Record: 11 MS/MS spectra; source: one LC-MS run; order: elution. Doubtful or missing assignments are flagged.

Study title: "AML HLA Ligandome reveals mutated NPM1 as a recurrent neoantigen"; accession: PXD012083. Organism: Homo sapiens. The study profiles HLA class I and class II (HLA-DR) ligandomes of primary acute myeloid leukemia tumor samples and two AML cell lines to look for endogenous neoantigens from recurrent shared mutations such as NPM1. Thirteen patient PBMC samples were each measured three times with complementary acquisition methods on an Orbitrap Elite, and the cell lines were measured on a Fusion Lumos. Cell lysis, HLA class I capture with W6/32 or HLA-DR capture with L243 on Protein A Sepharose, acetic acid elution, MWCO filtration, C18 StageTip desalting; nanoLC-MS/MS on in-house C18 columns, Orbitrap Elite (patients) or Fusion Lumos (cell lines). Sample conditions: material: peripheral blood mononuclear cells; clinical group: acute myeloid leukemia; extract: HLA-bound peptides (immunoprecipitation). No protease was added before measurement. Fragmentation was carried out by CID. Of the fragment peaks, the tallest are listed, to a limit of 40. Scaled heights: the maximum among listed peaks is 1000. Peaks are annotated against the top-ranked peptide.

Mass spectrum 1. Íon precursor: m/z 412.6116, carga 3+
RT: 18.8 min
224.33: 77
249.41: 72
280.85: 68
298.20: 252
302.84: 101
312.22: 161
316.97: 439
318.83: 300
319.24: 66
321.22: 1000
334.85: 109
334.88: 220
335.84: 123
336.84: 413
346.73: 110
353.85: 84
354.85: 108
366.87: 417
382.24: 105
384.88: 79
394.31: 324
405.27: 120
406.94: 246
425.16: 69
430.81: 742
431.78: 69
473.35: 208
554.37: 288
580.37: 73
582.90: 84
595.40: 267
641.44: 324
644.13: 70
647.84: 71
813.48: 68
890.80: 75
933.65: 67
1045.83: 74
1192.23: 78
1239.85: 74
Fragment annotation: 473.35 y4; 641.44 y6; 321.22 y6 2+; 405.27 y8 2+; 554.37 y11 2+; 595.40 b6; 298.20 b6 2+; 346.73 b7 2+; 382.24 b8 2+; 431.78 b9 2+; 406.94 parent-NH3 3+
Candidate: KKVAPAPAVVKK
Match confidence: high, 99%

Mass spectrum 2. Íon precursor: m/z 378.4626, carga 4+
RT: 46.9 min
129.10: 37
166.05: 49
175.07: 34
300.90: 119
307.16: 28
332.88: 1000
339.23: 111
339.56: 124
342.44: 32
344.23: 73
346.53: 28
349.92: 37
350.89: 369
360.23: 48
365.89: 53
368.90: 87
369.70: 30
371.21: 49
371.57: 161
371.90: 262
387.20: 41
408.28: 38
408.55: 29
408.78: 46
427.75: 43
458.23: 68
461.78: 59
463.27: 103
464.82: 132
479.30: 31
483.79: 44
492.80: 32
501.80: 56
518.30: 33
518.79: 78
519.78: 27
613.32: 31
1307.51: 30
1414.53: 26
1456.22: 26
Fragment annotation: 613.32 y5; 307.16 y5 2+; 371.21 y6 2+; 427.75 y7 2+; 463.27 y8 2+; 387.20 b3; 458.23 b4; 408.55 b11 3+; 518.79 y9-NH3 2+
Candidate: RETAQAIKGMHIR
Match confidence: fairly high, 90%

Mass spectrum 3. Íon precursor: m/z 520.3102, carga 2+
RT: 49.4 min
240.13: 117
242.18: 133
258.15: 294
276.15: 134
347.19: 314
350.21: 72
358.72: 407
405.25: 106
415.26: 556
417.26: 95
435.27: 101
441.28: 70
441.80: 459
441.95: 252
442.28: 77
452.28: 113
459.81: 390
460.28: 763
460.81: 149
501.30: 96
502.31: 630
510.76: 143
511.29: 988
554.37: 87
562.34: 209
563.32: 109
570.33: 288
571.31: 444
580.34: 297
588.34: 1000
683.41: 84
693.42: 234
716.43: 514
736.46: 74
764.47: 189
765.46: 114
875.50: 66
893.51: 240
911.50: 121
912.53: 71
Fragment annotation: 276.15 y2; 347.19 y3; 460.28 y4; 588.34 y5; 716.43 y6; 358.72 y6 2+; 415.26 y7 2+; 452.28 b4; 580.34 b5; 693.42 b6; 764.47 b7; 893.51 b8; 258.15 y2-H2O; 570.33 y5-H2O; 571.31 y5-NH3; 350.21 y6-NH3 2+; 435.27 b4-NH3; 562.34 b5-H2O; 563.32 b5-NH3; 875.50 b8-H2O; 242.18 int. LK
Candidate: (-17.03)-QVLKQLAEK
Match confidence: high, 99%

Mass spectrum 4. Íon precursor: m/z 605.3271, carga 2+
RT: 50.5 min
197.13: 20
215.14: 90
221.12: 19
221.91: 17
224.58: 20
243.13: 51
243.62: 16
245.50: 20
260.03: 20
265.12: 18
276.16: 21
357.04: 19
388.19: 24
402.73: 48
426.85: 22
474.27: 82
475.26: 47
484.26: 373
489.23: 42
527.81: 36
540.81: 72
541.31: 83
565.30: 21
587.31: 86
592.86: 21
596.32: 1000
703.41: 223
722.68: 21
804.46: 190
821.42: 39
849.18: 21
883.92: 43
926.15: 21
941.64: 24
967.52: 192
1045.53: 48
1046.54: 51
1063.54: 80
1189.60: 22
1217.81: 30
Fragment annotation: 276.16 y2; 703.41 y6; 804.46 y7; 402.73 y7 2+; 967.52 y8; 484.26 y8 2+; 540.81 y9 2+; 243.13 b2; 821.42 b7; 1063.54 b9; 475.26 y8-H2O 2+; 388.19 b3-H2O; 489.23 b4-H2O; 1045.53 b9-H2O; 215.14 a2; 596.32 parent-H2O 2+; 541.31 y9 2+ M+1
Candidate: EIYTTGRLEK
Match confidence: high, 99%

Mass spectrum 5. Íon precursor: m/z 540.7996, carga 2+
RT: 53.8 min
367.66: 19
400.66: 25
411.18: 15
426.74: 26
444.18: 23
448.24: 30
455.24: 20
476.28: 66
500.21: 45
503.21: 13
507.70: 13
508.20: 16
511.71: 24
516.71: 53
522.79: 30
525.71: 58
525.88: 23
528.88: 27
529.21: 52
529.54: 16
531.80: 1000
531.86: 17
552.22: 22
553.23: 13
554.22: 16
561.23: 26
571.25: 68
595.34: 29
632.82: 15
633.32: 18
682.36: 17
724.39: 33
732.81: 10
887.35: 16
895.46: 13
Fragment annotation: 595.34 y5; 724.39 y6; 426.74 y7 2+; 476.28 y8 2+; 633.32 b5; 531.80 parent-H2O 2+
Candidate: EVKEFLSTK
Match confidence: fairly high, 95%

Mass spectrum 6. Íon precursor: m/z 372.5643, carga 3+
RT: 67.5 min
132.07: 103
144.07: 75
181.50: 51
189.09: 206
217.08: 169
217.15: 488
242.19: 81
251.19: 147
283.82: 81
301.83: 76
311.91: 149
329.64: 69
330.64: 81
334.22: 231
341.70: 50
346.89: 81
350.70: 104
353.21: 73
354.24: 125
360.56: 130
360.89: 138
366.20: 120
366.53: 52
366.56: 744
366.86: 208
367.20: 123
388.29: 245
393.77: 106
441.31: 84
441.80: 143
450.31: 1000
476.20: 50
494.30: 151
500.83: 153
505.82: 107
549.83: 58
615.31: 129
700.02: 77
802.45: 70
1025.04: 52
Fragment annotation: 388.29 y3; 251.19 y4 2+; 393.77 y6 2+; 450.31 y7 2+; 500.83 y8 2+; 334.22 y8 3+; 217.08 b2; 615.31 b5; 441.31 y7-H2O 2+; 189.09 a2; 366.56 parent-H2O 3+; 242.19 int. LK
Candidate: DTLREILKK
Match confidence: high, 99%

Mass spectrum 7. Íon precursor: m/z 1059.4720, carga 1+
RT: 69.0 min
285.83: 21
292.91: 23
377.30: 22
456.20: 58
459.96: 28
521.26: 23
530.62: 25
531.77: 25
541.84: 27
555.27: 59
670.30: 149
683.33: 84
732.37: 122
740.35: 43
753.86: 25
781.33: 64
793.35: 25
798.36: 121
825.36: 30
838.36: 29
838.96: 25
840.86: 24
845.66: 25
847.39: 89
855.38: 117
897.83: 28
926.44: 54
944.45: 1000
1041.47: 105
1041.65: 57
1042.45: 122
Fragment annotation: 732.37 y6; 847.39 y7; 944.45 y8; 456.20 b4; 670.30 b6; 798.36 b7; 855.38 b8; 926.44 y8-H2O; 781.33 b7-NH3; 838.36 b8-NH3; 1041.47 parent-H2O; 1042.45 parent-NH3; 683.33 int. PDKDVQ
Candidate: DPDKDVQGW
Match confidence: high, 98%

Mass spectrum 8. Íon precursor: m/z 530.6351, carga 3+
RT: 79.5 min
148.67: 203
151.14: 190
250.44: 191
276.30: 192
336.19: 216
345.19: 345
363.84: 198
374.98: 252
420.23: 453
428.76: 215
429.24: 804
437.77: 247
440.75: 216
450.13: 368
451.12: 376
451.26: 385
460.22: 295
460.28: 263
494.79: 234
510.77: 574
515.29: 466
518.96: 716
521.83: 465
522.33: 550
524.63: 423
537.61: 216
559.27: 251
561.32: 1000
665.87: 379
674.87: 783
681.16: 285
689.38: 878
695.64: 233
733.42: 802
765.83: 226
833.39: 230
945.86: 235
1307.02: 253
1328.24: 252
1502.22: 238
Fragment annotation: 460.28 y4; 561.32 y5; 689.38 y6; 345.19 y6 2+; 429.24 y8 2+; 510.77 y9 2+; 674.87 y12 2+; 733.42 b6; 451.26 b8 2+; 515.29 b9 2+; 336.19 y6-H2O 2+; 420.23 y8-H2O 2+; 665.87 y12-H2O 2+; 524.63 parent-H2O 3+; 460.22 int. YPAQ
Candidate: LQKLSYPAQTLKAE
Match confidence: fairly high, 90%

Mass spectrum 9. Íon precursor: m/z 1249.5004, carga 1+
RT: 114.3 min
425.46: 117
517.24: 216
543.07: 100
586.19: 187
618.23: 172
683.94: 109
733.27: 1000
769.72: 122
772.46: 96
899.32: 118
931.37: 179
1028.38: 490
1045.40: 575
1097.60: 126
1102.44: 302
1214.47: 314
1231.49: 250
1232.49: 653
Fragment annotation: 517.24 y4; 1102.44 y9; 618.23 b5; 733.27 b6; 931.37 b8; 1045.40 b9; 1028.38 b9-NH3; 1231.49 parent-H2O; 1232.49 parent-NH3; 586.19 int. PEEDD
Candidate: FPEEDDPTNW
Match confidence: high, 99%

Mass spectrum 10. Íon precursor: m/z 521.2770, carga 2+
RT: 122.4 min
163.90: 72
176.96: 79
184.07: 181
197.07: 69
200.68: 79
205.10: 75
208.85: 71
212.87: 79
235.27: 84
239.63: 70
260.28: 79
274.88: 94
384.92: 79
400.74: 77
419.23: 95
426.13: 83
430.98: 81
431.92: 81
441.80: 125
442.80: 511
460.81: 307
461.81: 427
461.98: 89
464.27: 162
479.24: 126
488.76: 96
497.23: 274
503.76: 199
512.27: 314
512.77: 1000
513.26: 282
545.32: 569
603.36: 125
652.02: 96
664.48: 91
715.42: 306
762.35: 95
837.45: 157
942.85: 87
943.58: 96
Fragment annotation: 205.10 y1; 545.32 y4; 715.42 y6; 497.23 b5; 837.45 b8; 419.23 b8 2+; 512.27 parent-H2O 2+; 512.77 parent-NH3 2+
Candidate: DPNGLARLW
Match confidence: medium, 80%
Other contenders: anything else, very low, 20%

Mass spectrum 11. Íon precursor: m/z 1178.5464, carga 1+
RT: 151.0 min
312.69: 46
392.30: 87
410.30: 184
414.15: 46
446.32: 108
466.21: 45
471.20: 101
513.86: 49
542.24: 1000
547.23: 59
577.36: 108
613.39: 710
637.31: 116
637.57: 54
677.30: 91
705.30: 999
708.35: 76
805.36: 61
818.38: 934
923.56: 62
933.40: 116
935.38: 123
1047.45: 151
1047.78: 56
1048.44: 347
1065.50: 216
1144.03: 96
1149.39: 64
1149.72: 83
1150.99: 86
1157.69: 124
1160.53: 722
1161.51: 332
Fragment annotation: 637.31 y5; 708.35 y6; 1065.50 y9; 471.20 b4; 542.24 b5; 705.30 b6; 818.38 b7; 933.40 b8; 1047.45 b9; 677.30 a6; 1160.53 parent-H2O; 1161.51 parent-NH3
Candidate: (+42.01)-AGWNAYIDNL
Match confidence: high, 99%